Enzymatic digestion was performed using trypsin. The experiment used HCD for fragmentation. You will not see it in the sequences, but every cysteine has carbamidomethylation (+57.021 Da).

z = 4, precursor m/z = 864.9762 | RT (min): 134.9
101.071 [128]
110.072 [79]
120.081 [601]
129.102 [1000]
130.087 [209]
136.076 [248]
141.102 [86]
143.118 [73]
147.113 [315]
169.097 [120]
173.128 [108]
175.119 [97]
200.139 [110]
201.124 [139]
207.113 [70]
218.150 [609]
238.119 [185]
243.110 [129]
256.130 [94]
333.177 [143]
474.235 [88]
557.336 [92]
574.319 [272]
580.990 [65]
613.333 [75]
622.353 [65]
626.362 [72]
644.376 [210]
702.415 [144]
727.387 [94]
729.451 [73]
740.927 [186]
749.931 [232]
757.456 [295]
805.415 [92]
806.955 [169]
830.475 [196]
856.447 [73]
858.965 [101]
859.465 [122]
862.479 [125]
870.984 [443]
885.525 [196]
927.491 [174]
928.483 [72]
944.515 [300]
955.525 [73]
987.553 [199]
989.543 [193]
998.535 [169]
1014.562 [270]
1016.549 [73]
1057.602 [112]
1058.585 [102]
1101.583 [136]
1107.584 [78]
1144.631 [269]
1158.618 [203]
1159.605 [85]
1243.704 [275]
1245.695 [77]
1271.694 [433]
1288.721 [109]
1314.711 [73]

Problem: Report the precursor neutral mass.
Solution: In daltons, 3455.876, from (m/z − 1.00728) × 4.

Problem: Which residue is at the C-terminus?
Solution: Lysine, K.

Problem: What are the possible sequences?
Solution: RLTVSSLQESGLKVNQPASFAVSLNGAKGAIDAK
Confidence: almost certain, 99%
Alternative assignments: nothing close

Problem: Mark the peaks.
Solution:
m/z 101.071: imm(Q)
m/z 120.081: imm(F)
m/z 129.102: y1-H2O
m/z 130.087: y1-NH3
m/z 141.102: int(PA-CO)
m/z 147.113: y1
m/z 169.097: int(PA)
m/z 200.139: y2-H2O
m/z 201.124: y2-NH3
m/z 218.150: y2
m/z 238.119: int(PAS-H2O)
m/z 243.110: int(NQ)
m/z 256.130: int(PAS)
m/z 333.177: y3
m/z 474.235: int(PASFA)
m/z 557.336: b5
m/z 574.319: y6
m/z 580.990: b16+++
m/z 613.333: b17+++
m/z 622.353: y13++
m/z 626.362: b6-H2O
m/z 644.376: b6
m/z 702.415: y7
m/z 740.927: b14-H2O++
m/z 749.931: b14++
m/z 757.456: b7
m/z 806.955: b15++
m/z 830.475: y9
m/z 858.965: y18++
m/z 859.465: y18++ isotope
m/z 862.479: b16-NH3++
m/z 870.984: b16++
m/z 885.525: b8
m/z 927.491: y10-NH3
m/z 944.515: y10
m/z 989.543: b19-H2O++
m/z 998.535: b19++
m/z 1014.562: b9
m/z 1057.602: y11
m/z 1101.583: b10
m/z 1107.584: b21++
m/z 1144.631: y12
m/z 1158.618: b11
m/z 1243.704: y13
m/z 1271.694: b12

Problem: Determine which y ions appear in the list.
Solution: y1, y2, y3, y6, y7, y9, y10, y11, y12, y13 and y18.

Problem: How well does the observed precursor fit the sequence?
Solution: A theoretical m/z of 864.9757 puts the error at +0.6 ppm.

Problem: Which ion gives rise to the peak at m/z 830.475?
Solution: m/z 830.475 represents y9, namely the last 9 residues (GAKGAIDAK), charge 1+.